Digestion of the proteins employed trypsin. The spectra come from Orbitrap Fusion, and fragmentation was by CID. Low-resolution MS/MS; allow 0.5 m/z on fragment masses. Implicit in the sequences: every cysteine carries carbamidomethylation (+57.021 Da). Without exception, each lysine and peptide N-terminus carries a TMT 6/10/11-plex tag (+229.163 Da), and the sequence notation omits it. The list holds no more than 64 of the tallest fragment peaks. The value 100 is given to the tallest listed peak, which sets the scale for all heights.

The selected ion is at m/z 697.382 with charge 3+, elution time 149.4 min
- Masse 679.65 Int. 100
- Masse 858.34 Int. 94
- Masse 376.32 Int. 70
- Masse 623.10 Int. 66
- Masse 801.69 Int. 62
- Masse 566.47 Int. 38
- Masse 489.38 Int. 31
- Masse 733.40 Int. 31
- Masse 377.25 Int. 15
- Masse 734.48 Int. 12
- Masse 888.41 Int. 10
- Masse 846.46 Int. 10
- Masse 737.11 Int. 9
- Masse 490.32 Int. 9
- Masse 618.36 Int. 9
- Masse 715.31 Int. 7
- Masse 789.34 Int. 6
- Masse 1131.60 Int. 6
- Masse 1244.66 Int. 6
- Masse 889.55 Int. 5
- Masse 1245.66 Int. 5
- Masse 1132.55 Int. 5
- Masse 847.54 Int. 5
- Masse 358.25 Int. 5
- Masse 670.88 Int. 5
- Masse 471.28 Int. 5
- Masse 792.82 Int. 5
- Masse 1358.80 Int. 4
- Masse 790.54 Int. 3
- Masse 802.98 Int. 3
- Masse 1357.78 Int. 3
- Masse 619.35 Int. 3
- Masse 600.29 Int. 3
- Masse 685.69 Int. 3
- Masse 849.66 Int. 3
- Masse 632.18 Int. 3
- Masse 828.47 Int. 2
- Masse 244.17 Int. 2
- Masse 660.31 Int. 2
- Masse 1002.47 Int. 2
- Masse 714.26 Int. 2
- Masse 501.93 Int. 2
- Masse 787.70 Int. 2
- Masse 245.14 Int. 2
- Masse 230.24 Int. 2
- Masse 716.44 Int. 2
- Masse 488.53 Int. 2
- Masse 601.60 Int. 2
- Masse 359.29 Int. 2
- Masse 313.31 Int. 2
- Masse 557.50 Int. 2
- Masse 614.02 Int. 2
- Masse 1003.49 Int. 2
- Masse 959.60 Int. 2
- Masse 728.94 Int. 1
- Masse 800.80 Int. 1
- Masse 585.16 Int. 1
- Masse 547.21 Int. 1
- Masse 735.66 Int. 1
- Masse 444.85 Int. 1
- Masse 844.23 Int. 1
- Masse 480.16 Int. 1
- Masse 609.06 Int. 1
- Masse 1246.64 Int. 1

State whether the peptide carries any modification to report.
No, none to report.

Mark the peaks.
679.65 (b10²⁺) | 858.34 (b13²⁺) | 376.32 (y1) | 623.10 (b9²⁺) | 801.69 (b12²⁺) | 566.47 (b8²⁺) | 489.38 (y2) | 733.40 (y4) | 377.25 (y1 isotope) | 734.48 (y4 isotope) | 888.41 (b6) | 846.46 (y5) | 737.11 (b11²⁺) | 490.32 (y2 isotope) | 618.36 (y3) | 715.31 (y4-H2O) | 789.34 (b5) | 1131.60 (b8) | 1244.66 (b9) | 889.55 (b6 isotope) | 1245.66 (b9 isotope) | 1132.55 (b8 isotope) | 847.54 (y5 isotope) | 358.25 (y1-H2O) | 471.28 (y2-H2O) | 790.54 (b5 isotope) | 1357.78 (b10) | 619.35 (y3 isotope) | 600.29 (y3-H2O) | 828.47 (y5-H2O) | 660.31 (b4) | 1002.47 (b7) | 501.93 (b7²⁺) | 716.44 (y4-H2O isotope) | 359.29 (y1-H2O isotope) | 1003.49 (b7 isotope) | 959.60 (y6) | 547.21 (b3)

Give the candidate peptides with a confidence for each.
SDDLEVNELIDELK
Est. probability: 0.99

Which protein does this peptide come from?
DNA mismatch repair protein MutS (PAPYR_760, A0ABQ8UV48), residues 25 to 38.

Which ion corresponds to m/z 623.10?
m/z 623.10 corresponds to b9²⁺, i.e. the first 9 residues (SDDLEVNEL), charge 2+.